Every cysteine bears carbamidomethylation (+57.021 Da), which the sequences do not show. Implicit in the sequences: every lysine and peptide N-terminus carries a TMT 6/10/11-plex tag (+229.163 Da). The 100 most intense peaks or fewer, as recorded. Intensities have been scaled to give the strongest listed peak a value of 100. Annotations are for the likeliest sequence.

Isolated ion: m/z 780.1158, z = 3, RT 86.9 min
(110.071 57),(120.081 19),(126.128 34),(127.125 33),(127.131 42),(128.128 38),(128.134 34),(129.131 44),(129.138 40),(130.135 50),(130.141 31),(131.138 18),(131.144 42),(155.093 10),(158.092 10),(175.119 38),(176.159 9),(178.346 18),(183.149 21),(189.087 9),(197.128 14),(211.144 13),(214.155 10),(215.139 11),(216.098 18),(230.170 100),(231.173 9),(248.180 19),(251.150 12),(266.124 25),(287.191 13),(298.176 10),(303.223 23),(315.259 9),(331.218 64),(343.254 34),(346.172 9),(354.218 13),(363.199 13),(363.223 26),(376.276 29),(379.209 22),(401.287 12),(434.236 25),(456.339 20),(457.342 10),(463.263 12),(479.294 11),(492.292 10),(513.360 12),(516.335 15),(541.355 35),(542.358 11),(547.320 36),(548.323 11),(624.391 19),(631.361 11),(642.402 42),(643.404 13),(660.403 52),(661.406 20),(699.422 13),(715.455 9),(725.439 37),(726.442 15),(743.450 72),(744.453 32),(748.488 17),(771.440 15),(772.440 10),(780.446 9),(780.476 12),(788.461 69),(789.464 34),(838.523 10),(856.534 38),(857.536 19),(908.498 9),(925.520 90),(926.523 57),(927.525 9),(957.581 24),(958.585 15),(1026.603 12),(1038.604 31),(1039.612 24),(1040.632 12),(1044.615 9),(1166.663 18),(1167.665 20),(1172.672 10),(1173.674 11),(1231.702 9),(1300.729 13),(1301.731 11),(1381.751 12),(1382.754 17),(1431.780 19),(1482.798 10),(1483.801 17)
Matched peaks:
imm(H): 110.071
reporter ion: 126.128
reporter ion: 127.125
reporter ion: 127.131
reporter ion: 128.128
reporter ion: 128.134
reporter ion: 129.131
reporter ion: 129.138
reporter ion: 130.135
reporter ion: 130.141
reporter ion: 131.138
reporter ion: 131.144
y1-NH3: 158.092
y1: 175.119
int(PI-CO): 183.149
int(TS): 189.087
int(IT-H2O): 197.128
int(PI): 211.144
int(IT): 215.139
int(SQ): 216.098
cleaved tag: 230.170
cleaved tag M+1: 231.173
int(IH): 251.150
int(HQ): 266.124
a1: 303.223
b1: 331.218
y3-NH3: 346.172
y3: 363.199
int(QIH): 379.209
y4: 434.236
y8^2: 463.263
int(IHQI): 492.292
a3: 513.360
b3: 541.355
b3 M+1: 542.358
y5: 547.320
y5 M+1: 548.323
b4-H2O: 624.391
b4: 642.402
b4 M+1: 643.404
y6: 660.403
y6 M+1: 661.406
a5: 715.455
b5-H2O: 725.439
b5-H2O M+1: 726.442
b5: 743.450
b5 M+1: 744.453
y7-NH3: 771.440
y7-NH3 M+1: 772.440
y7: 788.461
y7 M+1: 789.464
b6-H2O: 838.523
b6: 856.534
b6 M+1: 857.536
y8-NH3: 908.498
y8: 925.520
y8 M+1: 926.523
y8 M+2: 927.525
b7: 957.581
b7 M+1: 958.585
b8-H2O: 1026.603
y9: 1038.604
y9 M+1: 1039.612
b8: 1044.615
y10: 1166.663
y10 M+1: 1167.665
b9: 1172.672
b9 M+1: 1173.674
b10: 1300.729
b10 M+1: 1301.731
y12: 1381.751
y12 M+1: 1382.754
y13: 1482.798
y13 M+1: 1483.801
Rank 1: TPITTLTSQQIHQILASTR
Probability: 0.99
Not ruled out: none
Calculated monoisotopic mass: 2337.3219 Da | Precursor error: +1.6 ppm | Explained intensity: 83% | Backbone bonds with an ion: 16 of 18 | From protein: Collagen alpha-3(VI) chain (Col6a3, E9PWQ3) | Protein's organism: Mus musculus | Order not shown by the fragments: P2-I3, S17-T18

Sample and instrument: The study's record names Homo sapiens and Mus musculus. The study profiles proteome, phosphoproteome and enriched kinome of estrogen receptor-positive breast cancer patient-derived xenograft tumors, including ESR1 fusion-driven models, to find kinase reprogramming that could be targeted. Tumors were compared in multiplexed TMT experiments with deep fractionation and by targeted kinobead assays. Recorded for this sample: material: patient-derived xenograft tumor; clinical group: ER-positive breast cancer; fraction: 04. The digest was prepared with trypsin. Instrument: LTQ Orbitrap (fragmentation by HCD).